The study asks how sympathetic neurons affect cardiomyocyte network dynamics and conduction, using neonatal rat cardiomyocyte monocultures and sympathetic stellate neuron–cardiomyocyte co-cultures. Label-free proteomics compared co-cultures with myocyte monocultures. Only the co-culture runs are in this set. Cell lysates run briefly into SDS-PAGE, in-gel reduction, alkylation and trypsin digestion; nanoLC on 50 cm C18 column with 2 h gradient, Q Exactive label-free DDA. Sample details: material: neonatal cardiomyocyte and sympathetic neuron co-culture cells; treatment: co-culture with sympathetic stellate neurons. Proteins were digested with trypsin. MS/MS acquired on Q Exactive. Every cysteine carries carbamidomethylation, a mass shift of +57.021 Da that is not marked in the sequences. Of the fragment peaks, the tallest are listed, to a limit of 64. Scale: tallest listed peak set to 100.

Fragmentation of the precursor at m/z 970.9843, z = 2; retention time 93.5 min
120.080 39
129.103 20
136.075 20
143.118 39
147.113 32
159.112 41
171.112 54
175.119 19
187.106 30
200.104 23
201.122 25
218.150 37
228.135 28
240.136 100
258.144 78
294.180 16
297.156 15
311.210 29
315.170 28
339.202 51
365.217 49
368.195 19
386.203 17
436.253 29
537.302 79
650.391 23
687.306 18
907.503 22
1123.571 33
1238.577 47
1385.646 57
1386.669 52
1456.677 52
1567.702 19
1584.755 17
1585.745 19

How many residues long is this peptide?
Peptide length = 18 residues.

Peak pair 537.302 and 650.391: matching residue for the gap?
The distance between the peaks is 113.089, which fits the residue mass of leucine or isoleucine (L/I), 113.084.

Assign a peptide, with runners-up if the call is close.
#1 GLSVQAFDSEQEITAFAK, confident, 99%

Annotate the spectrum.
- 147.113: y1
- 218.150: y2
- 365.217: y3
- 436.253: y4
- 537.302: y5
- 650.391: y6
- 907.503: y8
- 1123.571: y10
- 1238.577: y11
- 1385.646: y12
- 1456.677: y13
- 1584.755: y14
- 171.112: b2
- 258.144: b3
- 129.103: y1-H2O
- 201.122: y2-NH3
- 1567.702: y14-NH3
- 240.136: b3-H2O
- 339.202: b4-H2O
- 1386.669: b13-H2O
- 143.118: a2
- 159.112: internal SV-CO
- 187.106: internal SV
- 200.104: internal QA
- 228.135: internal VQ
- 386.203: internal SVQA
- 120.080: immonium F

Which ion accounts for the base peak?
m/z 240.136 is b3-H2O: the first 3 residues (GLS), charge 1+ after loss of water.

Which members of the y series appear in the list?
y1, y2, y3, y4, y5, y6, y8, y10, y11, y12, y13 and y14.